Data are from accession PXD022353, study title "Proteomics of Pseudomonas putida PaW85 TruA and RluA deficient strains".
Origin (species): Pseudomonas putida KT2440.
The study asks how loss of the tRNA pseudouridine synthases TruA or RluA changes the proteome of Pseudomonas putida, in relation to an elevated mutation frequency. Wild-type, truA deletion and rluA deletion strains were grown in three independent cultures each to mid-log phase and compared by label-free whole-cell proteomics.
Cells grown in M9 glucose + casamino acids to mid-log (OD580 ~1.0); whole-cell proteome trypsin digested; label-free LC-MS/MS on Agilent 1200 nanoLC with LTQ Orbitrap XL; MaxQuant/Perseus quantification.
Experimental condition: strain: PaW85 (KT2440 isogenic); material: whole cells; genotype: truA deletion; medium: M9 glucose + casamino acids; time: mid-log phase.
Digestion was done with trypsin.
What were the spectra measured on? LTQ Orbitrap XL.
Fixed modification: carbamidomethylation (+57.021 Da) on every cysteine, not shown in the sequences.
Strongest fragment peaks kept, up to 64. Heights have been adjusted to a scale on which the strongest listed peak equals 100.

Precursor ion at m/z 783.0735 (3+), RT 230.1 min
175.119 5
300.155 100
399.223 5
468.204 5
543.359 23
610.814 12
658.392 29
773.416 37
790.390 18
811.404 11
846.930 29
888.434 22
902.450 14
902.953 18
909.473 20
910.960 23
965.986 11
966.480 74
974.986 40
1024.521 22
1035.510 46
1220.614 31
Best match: ADLVQQLDMLGKFDN[Deamidated]DALLAR
Match probability: 99%
Close rivals: -
Modifications: deamidation on N15
Elemental formula: C102H167N27O34S
Intensity explained: 94%
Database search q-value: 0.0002
Protein: Acetyl-coenzyme A carboxylase carboxyl transferase subunit alpha (accA, Q88MG4)
Protein positions: 285-305
Observed mass: 2346.199 Da
Stretches of unproven order: A1-L3, D8-L10, G11-K12, A17-A20
Assignments:
175.119 5 y1
300.155 100 b3
399.223 5 b4
468.204 5 n/a
543.359 23 y5
610.814 12 y11^2
658.392 29 y6
773.416 37 y7
790.390 18 y14^2
811.404 11 n/a
846.930 29 y15^2
888.434 22 y8
902.450 14 y16-NH3^2
902.953 18 y16-NH3^2 iso1
909.473 20 n/a
910.960 23 y16^2
965.986 11 y17-H2O^2
966.480 74 y17-NH3^2
974.986 40 y17^2
1024.521 22 y18^2
1035.510 46 y9
1220.614 31 y11